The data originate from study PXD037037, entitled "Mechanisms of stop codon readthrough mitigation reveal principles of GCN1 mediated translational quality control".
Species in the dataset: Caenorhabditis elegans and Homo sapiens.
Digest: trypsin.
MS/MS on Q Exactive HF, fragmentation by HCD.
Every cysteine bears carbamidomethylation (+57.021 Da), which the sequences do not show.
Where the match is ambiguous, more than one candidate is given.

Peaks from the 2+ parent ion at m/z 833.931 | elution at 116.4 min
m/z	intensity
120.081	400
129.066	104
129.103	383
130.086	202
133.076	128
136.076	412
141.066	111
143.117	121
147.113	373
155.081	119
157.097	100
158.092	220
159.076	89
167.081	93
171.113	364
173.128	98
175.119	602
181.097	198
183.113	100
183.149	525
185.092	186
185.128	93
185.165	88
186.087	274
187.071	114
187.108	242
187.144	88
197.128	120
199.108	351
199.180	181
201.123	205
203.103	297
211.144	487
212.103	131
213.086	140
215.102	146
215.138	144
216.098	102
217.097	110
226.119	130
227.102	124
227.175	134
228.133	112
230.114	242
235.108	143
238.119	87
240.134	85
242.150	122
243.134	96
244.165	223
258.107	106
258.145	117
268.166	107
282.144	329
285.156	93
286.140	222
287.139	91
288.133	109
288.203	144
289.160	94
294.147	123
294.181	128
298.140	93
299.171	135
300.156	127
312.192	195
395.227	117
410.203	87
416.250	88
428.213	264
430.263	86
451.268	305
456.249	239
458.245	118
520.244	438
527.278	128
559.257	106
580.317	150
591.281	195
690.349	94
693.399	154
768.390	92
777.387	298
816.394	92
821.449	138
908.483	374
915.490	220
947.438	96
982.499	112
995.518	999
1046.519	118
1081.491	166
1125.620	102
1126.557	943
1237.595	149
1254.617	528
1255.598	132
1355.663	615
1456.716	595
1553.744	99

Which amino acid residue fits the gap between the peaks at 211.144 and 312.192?
It works out to 101.048, which fits threonine (T) (residue mass 101.048).

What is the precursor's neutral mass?
The value is 1665.847 Da, the product of (m/z − 1.00728) and 2.

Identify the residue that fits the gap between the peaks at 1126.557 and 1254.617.
The spacing of 128.060 matches glutamine (Q), whose residue mass is 128.059.

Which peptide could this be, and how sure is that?
LPTTQMSSQLEYLR
Confidence: 99%
Other contenders: none found

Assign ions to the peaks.
  136.076 imm. Y
  158.092 y(1)-NH3
  171.113 PT-CO internal
  175.119 y(1)
  181.097 PT-H2O internal
  183.149 a(2)
  185.092 TT-H2O internal
  199.108 PT internal
  203.103 TT internal
  211.144 b(2)
  212.103 TQ-H2O internal
  215.138 LE-CO internal
  216.098 SQ internal
  230.114 TQ internal
  242.150 QL internal
  243.134 LE internal
  282.144 PTT-H2O internal
  288.203 y(2)
  294.181 b(3)-H2O
  300.156 PTT internal
  312.192 b(3)
  395.227 b(4)-H2O
  428.213 PTTQ internal
  451.268 y(3)
  559.257 PTTQM internal
  580.317 y(4)
  693.399 y(5)
  768.390 y(13)-H2O++
  777.387 y(13)++
  821.449 y(6)
  908.483 y(7)
  995.518 y(8)
  1126.557 y(9)
  1237.595 y(10)-NH3
  1254.617 y(10)
  1355.663 y(11)
  1456.716 y(12)

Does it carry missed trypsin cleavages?
There are none.